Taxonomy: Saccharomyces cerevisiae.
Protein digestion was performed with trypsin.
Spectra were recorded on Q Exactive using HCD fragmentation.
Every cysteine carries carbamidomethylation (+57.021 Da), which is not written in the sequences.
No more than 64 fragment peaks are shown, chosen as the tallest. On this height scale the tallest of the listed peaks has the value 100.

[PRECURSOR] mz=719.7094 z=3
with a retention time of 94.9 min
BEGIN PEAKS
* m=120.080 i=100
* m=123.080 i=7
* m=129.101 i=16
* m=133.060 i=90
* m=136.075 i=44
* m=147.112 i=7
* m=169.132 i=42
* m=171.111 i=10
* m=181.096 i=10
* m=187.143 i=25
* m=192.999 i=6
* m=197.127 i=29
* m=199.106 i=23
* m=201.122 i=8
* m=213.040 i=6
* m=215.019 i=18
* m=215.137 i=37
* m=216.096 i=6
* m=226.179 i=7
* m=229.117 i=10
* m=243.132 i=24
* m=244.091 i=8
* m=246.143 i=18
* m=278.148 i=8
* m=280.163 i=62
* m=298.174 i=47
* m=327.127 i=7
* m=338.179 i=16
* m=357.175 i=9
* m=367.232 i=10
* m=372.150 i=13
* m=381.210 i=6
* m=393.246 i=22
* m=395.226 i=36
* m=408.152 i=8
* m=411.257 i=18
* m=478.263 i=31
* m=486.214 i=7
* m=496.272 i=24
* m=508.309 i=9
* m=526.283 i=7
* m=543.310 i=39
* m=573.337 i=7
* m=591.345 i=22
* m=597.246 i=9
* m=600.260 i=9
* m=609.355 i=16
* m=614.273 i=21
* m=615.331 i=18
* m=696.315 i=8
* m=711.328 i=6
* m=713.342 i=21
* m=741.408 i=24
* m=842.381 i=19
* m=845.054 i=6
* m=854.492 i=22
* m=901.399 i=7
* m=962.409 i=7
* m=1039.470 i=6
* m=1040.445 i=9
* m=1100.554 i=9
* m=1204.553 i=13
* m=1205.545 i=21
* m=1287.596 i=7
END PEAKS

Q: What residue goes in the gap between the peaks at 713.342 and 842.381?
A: Taking the difference yields 129.039, in agreement with glutamate (E), residue mass 129.043.

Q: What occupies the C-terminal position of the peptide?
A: Asparagine (N).

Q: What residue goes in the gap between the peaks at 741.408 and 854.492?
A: Subtraction gives 113.084, which matches the residue mass of leucine or isoleucine (L/I) (113.084).

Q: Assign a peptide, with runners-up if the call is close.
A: IENEQVETNFVLPTPVTLN (confidence 99%)

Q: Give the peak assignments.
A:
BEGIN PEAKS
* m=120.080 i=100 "Imm-F"
* m=123.080 i=7 "?"
* m=129.101 i=16 "?"
* m=133.060 i=90 "y1"
* m=136.075 i=44 "?"
* m=147.112 i=7 "?"
* m=169.132 i=42 "PV-CO internal"
* m=171.111 i=10 "PT-CO internal"
* m=181.096 i=10 "PT-H2O internal"
* m=187.143 i=25 "?"
* m=192.999 i=6 "?"
* m=197.127 i=29 "PV internal"
* m=199.106 i=23 "PT internal"
* m=201.122 i=8 "VT internal"
* m=213.040 i=6 "?"
* m=215.019 i=18 "?"
* m=215.137 i=37 "a2"
* m=216.096 i=6 "TN internal"
* m=226.179 i=7 "?"
* m=229.117 i=10 "y2-NH3"
* m=243.132 i=24 "b2"
* m=244.091 i=8 "EN internal"
* m=246.143 i=18 "y2"
* m=278.148 i=8 "?"
* m=280.163 i=62 "TPV-H2O internal"
* m=298.174 i=47 "TPV internal"
* m=327.127 i=7 "?"
* m=338.179 i=16 "?"
* m=357.175 i=9 "b3"
* m=367.232 i=10 "?"
* m=372.150 i=13 "NEQ internal"
* m=381.210 i=6 "?"
* m=393.246 i=22 "?"
* m=395.226 i=36 "PTPV internal"
* m=408.152 i=8 "?"
* m=411.257 i=18 "VLPT internal"
* m=478.263 i=31 "?"
* m=486.214 i=7 "b4"
* m=496.272 i=24 "PTPVT internal"
* m=508.309 i=9 "?"
* m=526.283 i=7 "y5-NH3"
* m=543.310 i=39 "y5"
* m=573.337 i=7 "?"
* m=591.345 i=22 "?"
* m=597.246 i=9 "b5-NH3"
* m=600.260 i=9 "?"
* m=609.355 i=16 "PTPVTL internal"
* m=614.273 i=21 "b5"
* m=615.331 i=18 "?"
* m=696.315 i=8 "b6-NH3"
* m=711.328 i=6 "?"
* m=713.342 i=21 "b6"
* m=741.408 i=24 "y7"
* m=842.381 i=19 "b7"
* m=845.054 i=6 "?"
* m=854.492 i=22 "y8"
* m=901.399 i=7 "?"
* m=962.409 i=7 "?"
* m=1039.470 i=6 "b9-H2O"
* m=1040.445 i=9 "b9-NH3"
* m=1100.554 i=9 "?"
* m=1204.553 i=13 "?"
* m=1205.545 i=21 "?"
* m=1287.596 i=7 "?"
END PEAKS

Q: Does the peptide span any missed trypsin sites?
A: No, none.

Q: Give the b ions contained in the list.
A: b2, b3, b4, b5, b6 and b7.